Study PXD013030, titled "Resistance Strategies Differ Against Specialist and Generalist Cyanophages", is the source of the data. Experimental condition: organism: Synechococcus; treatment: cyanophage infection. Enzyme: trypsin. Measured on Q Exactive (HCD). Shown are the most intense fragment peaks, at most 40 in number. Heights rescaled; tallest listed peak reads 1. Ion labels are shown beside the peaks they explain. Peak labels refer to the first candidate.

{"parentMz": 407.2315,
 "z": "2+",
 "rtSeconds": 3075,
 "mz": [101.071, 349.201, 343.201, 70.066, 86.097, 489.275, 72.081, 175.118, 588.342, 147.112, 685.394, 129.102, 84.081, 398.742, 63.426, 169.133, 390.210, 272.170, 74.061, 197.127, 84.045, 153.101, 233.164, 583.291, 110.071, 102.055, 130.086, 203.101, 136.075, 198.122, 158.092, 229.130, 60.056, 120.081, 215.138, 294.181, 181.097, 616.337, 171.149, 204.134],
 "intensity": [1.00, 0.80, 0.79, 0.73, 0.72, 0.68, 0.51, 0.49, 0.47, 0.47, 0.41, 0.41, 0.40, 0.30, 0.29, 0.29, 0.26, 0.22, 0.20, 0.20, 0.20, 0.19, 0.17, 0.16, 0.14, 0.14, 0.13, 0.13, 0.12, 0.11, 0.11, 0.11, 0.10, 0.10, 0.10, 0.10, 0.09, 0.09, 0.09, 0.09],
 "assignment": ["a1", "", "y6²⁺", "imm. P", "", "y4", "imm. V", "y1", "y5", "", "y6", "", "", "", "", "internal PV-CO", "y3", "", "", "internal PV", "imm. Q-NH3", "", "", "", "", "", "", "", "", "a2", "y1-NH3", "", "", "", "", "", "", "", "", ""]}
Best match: [+57.0215]-APVVSQR 90%
Modifications: carbamidomethylation on the N-terminus
Calculated monoisotopic mass: 812.4505 Da
Precursor mass error: -2.5 ppm
Matched intensity: 52%
Backbone bonds with an ion: 5 of 6
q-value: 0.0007